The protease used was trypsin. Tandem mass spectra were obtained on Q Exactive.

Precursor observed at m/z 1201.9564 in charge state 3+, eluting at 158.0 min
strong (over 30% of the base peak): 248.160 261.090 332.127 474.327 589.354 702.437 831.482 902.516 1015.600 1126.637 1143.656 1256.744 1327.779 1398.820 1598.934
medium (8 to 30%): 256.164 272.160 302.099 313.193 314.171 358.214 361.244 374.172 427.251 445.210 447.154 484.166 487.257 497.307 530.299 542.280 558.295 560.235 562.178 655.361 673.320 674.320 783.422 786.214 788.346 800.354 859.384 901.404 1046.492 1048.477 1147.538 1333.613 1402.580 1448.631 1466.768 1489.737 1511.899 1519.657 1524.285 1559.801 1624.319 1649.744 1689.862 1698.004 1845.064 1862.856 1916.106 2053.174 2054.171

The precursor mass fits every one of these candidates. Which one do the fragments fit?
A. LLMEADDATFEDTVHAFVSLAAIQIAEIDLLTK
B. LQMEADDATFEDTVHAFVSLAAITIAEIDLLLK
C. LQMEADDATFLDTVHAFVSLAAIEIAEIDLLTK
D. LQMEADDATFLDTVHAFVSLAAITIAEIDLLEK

Answer: A

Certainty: 0.99
What each peak is:
- 248.16: y(2)
- 361.24: y(3)
- 474.33: y(4)
- 589.35: y(5)
- 702.44: y(6)
- 831.48: y(7)
- 902.52: y(8)
- 1015.60: y(9)
- 1143.66: y(10)
- 1256.74: y(11)
- 1327.78: y(12)
- 1398.82: y(13)
- 1511.90: y(14)
- 1598.93: y(15)
- 1698.00: y(16)
- 1845.06: y(17)
- 1916.11: y(18)
- 2053.17: y(19)
- 358.21: b(3)
- 487.26: b(4)
- 558.30: b(5)
- 673.32: b(6)
- 788.35: b(7)
- 859.38: b(8)
- 1126.64: y(10)-NH3
- 530.30: a(5)
- 256.16: internal LAA
- 261.09: internal ME
- 272.16: internal SLA
- 302.10: internal ADD
- 314.17: internal IAE
- 332.13: internal MEA
- 374.17: internal LME
- 427.25: internal IAEI
- 445.21: internal LMEA
- 447.15: internal MEAD
- 2054.17: y(19) 13C